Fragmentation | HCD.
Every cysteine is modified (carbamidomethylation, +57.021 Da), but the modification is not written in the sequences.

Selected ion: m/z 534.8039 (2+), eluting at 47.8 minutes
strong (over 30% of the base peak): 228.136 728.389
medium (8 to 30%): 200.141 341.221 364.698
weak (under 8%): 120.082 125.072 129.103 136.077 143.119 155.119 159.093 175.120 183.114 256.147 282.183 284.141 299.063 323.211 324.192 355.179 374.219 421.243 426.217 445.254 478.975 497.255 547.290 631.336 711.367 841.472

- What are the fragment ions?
  y1 175.120
y4 374.219
y5 445.254
y6 631.336
y7 728.389
y7 2+ 364.698
y8 841.472
y8 2+ 421.243
b2 228.136
b3 341.221
y7-NH3 711.367
b3-H2O 323.211
b3-NH3 324.192
a2 200.141
internal PW-CO 256.147
internal PW 284.141
internal PWA 355.179
internal PWAA 426.217
internal PWAAA 497.255
imm. W 159.093

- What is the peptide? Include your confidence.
  NLIPWAAAGR - 0.99